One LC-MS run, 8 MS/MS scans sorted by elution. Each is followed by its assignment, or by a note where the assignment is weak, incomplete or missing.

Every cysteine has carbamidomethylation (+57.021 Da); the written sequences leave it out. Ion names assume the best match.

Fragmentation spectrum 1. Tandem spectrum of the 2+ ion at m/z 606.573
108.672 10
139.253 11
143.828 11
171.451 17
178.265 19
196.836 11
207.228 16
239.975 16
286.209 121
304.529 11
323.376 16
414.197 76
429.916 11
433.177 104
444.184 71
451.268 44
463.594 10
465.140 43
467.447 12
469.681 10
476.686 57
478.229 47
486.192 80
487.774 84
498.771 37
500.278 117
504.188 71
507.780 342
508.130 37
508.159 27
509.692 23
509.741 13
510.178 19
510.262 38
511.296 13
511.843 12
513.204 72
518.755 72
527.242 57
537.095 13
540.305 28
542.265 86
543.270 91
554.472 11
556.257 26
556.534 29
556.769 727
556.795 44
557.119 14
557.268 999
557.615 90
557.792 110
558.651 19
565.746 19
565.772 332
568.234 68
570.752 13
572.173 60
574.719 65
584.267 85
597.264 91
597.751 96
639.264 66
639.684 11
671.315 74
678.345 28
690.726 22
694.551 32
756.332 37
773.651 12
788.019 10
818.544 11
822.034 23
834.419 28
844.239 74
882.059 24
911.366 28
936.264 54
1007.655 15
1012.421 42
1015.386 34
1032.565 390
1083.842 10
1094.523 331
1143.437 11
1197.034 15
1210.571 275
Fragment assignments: no ion series assigned
Best match: no reliable match

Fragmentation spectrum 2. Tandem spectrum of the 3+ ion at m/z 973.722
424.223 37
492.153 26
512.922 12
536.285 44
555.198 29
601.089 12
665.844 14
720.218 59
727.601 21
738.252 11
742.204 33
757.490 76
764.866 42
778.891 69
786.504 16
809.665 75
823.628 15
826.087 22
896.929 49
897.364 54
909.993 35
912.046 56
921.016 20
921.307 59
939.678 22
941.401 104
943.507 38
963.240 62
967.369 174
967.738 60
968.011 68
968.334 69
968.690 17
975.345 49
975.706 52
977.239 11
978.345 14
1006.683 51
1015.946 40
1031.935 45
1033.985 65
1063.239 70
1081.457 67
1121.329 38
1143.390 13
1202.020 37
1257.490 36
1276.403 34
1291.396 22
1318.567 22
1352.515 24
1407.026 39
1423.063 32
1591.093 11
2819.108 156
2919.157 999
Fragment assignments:
- 764.866: y14++
- 1015.946: y18++
- 1352.515: y23++
- 1276.403: b10
- 738.252: b12-NH3++
- 2919.157: precursor
Best match: SKFDS[Phospho]DEEEEDTENVEAASS[Phospho]GKVTR, probability 0.15; SKFDS[Phospho]DEEEEDTENVEAAS[Phospho]SGKVTR, probability 0.15; S[Phospho]KFDSDEEEEDTENVEAASS[Phospho]GKVTR, probability 0.05; SKFDS[Phospho]DEEEEDTENVEAASSGKVT[Phospho]R, probability 0.05
Too few site-determining ions to place the modification firmly.

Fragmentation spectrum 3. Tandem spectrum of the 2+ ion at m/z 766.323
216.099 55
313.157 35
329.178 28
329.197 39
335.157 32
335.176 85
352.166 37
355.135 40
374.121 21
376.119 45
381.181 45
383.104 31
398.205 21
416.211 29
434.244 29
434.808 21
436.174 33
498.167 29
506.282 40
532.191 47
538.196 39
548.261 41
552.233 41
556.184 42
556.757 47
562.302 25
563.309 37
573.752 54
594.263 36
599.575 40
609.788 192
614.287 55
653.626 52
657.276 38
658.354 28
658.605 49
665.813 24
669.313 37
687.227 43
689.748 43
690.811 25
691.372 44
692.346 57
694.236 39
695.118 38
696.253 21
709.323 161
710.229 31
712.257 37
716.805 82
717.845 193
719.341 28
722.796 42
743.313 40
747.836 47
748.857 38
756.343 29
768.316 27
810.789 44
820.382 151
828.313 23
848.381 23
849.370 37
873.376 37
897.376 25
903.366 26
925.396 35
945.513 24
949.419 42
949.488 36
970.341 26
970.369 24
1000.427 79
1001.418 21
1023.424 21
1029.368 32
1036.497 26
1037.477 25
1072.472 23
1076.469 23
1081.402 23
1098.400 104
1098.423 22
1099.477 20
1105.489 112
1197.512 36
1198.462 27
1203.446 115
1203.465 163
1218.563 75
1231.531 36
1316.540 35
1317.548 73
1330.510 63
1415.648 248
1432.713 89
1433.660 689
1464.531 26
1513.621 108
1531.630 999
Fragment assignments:
- 335.176: y3
- 434.244: y4
- 562.302: y6
- 820.382: y8
- 949.419: y9
- 1203.465: y11
- 1316.540: y12
- 722.796: y13++
- 216.099: b2
- 329.178: b3
- 416.211: b4
- 712.257: b6
- 970.341: b8
- 1098.400: b10
- 1098.423: y10-H2O
- 1105.489: y11-H3PO4
- 1218.563: y12-H3PO4
- 609.788: y12-H3PO4++
- 398.205: b4-H2O
- 614.287: b6-H3PO4
- 694.236: b6-H2O
- 743.313: b7-H3PO4
- 1000.427: b10-H3PO4
- 1099.477: b11-H3PO4
- 1531.630: precursor
Best match: SQLSS[Phospho]EEEGAVMGK, probability 0.65; SQLS[Phospho]SEEEGAVMGK, probability 0.30
Too few site-determining ions to place the modification firmly.

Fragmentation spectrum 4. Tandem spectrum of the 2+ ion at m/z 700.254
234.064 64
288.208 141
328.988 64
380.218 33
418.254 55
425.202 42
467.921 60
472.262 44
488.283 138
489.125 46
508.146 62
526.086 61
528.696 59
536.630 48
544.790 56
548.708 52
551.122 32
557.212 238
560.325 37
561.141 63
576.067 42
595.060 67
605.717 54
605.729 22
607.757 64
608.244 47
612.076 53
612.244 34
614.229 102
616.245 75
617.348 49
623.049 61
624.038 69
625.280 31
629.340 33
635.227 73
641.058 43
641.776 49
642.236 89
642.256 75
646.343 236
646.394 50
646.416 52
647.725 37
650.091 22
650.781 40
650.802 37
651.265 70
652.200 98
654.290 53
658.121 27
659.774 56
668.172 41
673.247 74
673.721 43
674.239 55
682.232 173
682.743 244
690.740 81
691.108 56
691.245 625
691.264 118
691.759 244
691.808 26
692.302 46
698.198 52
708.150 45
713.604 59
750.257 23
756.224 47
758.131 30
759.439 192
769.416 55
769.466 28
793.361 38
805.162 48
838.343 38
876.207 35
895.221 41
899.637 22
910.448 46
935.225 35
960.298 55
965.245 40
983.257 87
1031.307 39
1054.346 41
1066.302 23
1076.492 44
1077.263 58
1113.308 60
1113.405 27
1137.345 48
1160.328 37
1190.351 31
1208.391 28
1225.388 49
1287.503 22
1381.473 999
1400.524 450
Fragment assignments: no ion series assigned
Best match: unidentified

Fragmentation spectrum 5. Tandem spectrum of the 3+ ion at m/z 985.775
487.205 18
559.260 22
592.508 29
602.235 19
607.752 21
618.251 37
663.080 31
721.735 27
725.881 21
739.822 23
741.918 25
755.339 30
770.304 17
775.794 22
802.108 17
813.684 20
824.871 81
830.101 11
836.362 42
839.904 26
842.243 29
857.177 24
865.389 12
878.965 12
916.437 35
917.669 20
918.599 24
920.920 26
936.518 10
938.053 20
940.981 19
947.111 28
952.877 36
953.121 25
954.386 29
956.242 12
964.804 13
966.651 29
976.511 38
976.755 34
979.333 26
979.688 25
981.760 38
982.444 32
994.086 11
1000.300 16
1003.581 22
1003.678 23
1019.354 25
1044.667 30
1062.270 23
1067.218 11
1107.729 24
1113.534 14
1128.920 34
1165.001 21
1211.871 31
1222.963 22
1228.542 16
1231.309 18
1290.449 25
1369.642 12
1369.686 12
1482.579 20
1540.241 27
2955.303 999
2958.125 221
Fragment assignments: no ion series assigned
Best match: no confident match

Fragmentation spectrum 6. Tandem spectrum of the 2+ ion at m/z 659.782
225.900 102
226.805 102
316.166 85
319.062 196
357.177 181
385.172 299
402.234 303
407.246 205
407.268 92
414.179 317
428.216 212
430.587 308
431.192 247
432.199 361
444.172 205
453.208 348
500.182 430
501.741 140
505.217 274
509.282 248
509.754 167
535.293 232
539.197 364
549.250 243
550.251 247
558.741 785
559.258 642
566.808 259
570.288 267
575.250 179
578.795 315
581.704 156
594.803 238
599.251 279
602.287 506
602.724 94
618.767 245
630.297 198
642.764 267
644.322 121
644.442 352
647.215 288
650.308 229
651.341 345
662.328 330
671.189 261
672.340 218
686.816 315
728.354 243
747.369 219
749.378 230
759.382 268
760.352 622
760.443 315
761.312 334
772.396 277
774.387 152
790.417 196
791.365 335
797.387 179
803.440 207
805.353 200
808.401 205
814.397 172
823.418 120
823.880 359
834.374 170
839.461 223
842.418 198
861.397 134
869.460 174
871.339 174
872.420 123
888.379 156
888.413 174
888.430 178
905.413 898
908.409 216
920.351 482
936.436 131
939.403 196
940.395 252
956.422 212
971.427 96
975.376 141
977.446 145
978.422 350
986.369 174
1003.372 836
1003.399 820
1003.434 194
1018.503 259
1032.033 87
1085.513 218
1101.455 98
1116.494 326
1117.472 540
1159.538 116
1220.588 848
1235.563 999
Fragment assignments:
- 500.182: y4
- 647.215: y5
- 888.379: y7
- 1003.399: y8
- 1116.494: y9
- 558.741: y9++
- 316.166: b3
- 431.192: b4
- 559.258: b5
- 672.340: b6
- 977.446: b9
- 549.250: y5-H3PO4
- 662.328: y6-H3PO4
- 871.339: y7-NH3
- 905.413: y8-H3PO4
- 986.369: y8-NH3
- 453.208: y8-H3PO4++
- 1018.503: y9-H3PO4
- 509.754: y9-H3PO4++
- 357.177: internal LDQ
Best match: AMLDQLM[Oxidation]GTS[Phospho]R, probability 0.85; AMLDQLM[Oxidation]GT[Phospho]SR, probability 0.10
Too few site-determining ions to place the modification firmly.

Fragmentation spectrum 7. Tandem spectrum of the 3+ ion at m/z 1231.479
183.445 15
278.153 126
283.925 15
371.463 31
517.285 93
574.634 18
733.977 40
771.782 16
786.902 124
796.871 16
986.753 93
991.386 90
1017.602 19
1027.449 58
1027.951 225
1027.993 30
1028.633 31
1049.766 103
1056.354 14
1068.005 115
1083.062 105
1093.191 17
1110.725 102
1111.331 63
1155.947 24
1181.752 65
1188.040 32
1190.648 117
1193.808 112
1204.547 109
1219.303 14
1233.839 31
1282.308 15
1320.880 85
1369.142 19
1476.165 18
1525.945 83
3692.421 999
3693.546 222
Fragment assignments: no ion series assigned
Best match: not identified

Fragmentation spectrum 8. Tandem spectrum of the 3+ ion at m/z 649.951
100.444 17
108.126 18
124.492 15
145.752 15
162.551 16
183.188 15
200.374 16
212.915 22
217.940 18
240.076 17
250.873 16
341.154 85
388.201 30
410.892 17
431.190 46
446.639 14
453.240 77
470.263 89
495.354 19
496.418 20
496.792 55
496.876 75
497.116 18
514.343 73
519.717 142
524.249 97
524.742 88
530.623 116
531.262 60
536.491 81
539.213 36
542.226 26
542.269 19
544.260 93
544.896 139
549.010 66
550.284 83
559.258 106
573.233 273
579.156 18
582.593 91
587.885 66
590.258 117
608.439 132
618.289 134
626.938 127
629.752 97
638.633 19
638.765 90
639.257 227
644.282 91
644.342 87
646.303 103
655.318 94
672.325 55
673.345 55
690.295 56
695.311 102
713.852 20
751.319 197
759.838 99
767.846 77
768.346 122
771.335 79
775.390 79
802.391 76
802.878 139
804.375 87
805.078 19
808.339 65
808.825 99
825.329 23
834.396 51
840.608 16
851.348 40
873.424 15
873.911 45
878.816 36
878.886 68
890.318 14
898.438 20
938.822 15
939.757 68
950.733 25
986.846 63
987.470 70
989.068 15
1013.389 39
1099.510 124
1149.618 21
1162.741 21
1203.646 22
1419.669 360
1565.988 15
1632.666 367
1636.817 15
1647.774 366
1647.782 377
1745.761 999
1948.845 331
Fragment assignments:
- 573.233: y10++
- 638.765: y11++
- 1632.666: y14
- 544.896: y14+++
- 1745.761: y15
- 582.593: y15+++
- 431.190: b4
- 559.258: b5
- 672.325: b6
- 531.262: y5-H3PO4
- 802.391: y7-H3PO4
- 524.249: y10-H3PO4++
- 629.752: y11-H2O++
- 646.303: y12-H3PO4++
- 1419.669: y13-H3PO4
- 767.846: y14-H3PO4++
- 808.339: y14-NH3++
- 1647.774: y15-H3PO4
- 542.226: b5-NH3
- 655.318: b6-NH3
- 644.342: a6
- 644.282: precursor-NH3+++
- 470.263: internal LDQL
- 768.346: y14-H3PO4++ M+1
Best match: AMLDQLMGTSRDGDT[Phospho]TR, probability 0.50; AMLDQLMGTSRDGDTT[Phospho]R, probability 0.45
Too few site-determining ions to place the modification firmly.

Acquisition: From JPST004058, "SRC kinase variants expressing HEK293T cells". This sample is of Homo sapiens origin. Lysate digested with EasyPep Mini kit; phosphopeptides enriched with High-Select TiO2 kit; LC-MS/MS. Sample conditions: strain: HEK293T; material: cell lysate; extract: TiO2 phosphopeptide enrichment. enzyme=trypsin.